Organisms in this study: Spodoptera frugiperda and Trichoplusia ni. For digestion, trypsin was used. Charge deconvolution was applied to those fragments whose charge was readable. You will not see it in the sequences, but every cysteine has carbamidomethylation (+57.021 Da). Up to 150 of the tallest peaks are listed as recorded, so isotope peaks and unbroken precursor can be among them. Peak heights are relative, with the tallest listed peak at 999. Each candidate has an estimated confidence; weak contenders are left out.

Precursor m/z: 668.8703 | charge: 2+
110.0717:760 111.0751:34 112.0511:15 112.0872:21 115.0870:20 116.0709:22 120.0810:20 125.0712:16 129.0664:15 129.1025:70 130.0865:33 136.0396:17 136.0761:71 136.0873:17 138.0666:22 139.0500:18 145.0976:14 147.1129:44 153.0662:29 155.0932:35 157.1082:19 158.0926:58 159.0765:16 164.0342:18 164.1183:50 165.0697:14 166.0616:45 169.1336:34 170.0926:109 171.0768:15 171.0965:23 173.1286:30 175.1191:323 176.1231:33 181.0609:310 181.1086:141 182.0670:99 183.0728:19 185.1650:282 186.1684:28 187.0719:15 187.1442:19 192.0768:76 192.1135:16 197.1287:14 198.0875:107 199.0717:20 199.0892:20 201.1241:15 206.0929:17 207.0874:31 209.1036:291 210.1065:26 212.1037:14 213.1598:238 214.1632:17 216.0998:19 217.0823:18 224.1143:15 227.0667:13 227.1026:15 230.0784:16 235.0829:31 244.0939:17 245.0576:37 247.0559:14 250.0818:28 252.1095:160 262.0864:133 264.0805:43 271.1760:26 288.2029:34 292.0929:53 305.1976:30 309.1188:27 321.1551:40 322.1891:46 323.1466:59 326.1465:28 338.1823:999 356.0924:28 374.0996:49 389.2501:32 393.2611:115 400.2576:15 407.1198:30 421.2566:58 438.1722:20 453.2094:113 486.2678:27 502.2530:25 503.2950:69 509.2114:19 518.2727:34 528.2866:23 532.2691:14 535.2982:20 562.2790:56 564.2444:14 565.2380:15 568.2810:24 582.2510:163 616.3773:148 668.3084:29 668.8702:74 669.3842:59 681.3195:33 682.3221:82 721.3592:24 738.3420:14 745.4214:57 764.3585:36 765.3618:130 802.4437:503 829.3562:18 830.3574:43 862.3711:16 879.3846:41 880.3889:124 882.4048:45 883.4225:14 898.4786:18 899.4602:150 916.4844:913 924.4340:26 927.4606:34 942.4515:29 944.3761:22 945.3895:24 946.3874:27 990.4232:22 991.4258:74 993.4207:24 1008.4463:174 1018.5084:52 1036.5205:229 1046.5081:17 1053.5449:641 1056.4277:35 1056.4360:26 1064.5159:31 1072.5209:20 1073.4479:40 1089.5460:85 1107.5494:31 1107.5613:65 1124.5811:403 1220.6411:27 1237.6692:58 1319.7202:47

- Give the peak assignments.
  y1 at 175.1191, y2 at 288.2029, y3 at 389.2501, y4 at 503.2950, y5 at 616.3773, y6 at 745.4214, y7 at 802.4437, y8 at 916.4844, y9 at 1053.5449, y10 at 1124.5811, y11 at 1237.6692, b2 at 213.1598, b4 at 421.2566, b5 at 535.2982, b7 at 721.3592, y1-H2O at 157.1082, y1-NH3 at 158.0926, y2-NH3 at 271.1760, y4-NH3 at 486.2678, y8-H2O at 898.4786, y8-NH3 at 899.4602, y9-NH3 at 1036.5205, y10-NH3 at 1107.5494, y11-NH3 at 1220.6411, b5-NH3 at 518.2727, a2 at 185.1650, a4 at 393.2611, precursor++ at 668.8702, GE-CO internal at 159.0765, AH-CO internal at 181.1086, GE internal at 187.0719, NT-H2O internal at 198.0875, AH internal at 209.1036, NT internal at 216.0998, HN-CO internal at 224.1143, HN internal at 252.1095, LAH internal at 322.1891, AHN internal at 323.1466, HNGE internal at 438.1722, imm. H at 110.0717, imm. R-NH3 at 112.0872, imm. H isotope at 111.0751, y1 isotope at 176.1231, a2 isotope at 186.1684, NT-H2O internal isotope at 199.0892, AH internal isotope at 210.1065, b2 isotope at 214.1632

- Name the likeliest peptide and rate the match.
  VLAHNGEINTLR - 0.99

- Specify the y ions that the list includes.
  y1, y2, y3, y4, y5, y6, y7, y8, y9, y10 and y11.

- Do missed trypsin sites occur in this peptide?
  It has none.

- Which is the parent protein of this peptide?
  glutamate synthase (NADH) (LOC118262156, A0A9R0EEA1, Spodoptera frugiperda), residues 243 to 254 (other genes whose proteins hold it: 2).